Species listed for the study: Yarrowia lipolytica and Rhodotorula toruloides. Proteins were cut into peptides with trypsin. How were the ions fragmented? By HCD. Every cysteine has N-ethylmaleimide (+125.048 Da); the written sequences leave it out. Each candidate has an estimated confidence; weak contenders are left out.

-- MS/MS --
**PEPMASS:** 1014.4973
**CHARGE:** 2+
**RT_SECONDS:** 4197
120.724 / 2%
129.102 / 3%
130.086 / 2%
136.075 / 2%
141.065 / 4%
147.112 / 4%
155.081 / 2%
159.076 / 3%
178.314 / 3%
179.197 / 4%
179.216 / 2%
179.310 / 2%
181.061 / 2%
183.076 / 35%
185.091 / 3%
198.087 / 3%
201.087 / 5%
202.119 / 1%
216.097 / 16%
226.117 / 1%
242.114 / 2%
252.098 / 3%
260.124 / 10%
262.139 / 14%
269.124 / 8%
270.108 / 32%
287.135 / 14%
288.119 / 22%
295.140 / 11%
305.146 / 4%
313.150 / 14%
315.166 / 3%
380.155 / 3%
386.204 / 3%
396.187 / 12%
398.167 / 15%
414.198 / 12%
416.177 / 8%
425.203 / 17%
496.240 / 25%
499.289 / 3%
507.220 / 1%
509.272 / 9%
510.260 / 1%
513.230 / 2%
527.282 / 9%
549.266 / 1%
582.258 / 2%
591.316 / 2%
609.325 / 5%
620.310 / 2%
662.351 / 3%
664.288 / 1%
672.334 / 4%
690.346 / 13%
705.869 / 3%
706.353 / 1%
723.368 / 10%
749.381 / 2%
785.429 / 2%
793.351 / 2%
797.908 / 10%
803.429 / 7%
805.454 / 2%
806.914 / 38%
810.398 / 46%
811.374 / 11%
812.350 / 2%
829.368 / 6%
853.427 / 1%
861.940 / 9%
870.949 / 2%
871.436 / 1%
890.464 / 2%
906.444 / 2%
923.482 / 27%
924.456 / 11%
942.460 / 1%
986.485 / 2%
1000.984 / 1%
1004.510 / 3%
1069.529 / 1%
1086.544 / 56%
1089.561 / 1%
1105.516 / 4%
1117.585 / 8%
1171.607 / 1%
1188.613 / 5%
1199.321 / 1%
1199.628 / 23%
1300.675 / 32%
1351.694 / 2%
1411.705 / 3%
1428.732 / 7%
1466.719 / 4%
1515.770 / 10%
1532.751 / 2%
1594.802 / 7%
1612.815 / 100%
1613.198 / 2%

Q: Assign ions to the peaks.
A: 129.102 y1-18 | 130.086 y1-17 | 136.075 Imm-Y | 141.065 internal AS-18 | 147.112 y1 | 159.076 internal AS | 183.076 b2-18 | 185.091 internal PS | 198.087 internal SQ-18 | 201.087 b2 | 216.097 internal SQ | 226.117 internal QP | 260.124 a3 | 262.139 y2 | 269.124 internal ASQ-18 | 270.108 b3-18 | 287.135 internal ASQ | 288.119 b3 | 295.140 internal SQP-18 | 313.150 internal SQP | 315.166 internal ISN | 386.204 internal SNIA | 398.167 b4-18 | 414.198 internal PSQT | 416.177 b4 | 425.203 y3 | 496.240 y4 | 513.230 b5 | 527.282 internal PSQTL | 591.316 y5-18 | 609.325 y5 | 690.346 internal PSQTLY | 705.869 y12-18^2+ | 723.368 y6 | 749.381 y13-18^2+ | 797.908 y14-18^2+ | 806.914 y14^2+ | 810.398 y7 | 829.368 b8 | 861.940 y15-18^2+ | 870.949 y15^2+ | 923.482 y8 | 942.460 b9 | 1069.529 y9-17 | 1086.544 y9 | 1105.516 b10 | 1199.628 y10 | 1300.675 y11 | 1411.705 y12-17 | 1428.732 y12 | 1515.770 y13 | 1532.751 b14 | 1594.802 y14-18 | 1612.815 y14

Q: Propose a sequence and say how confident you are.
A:
1. [Acetyl]-SASQPSQTLYISNIAYDK - very strong

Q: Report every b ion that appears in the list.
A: b2, b3, b4, b5, b8, b9, b10 and b14.

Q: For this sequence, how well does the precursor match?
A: Against the calculated m/z of 1014.4997, the error is -2.3 ppm.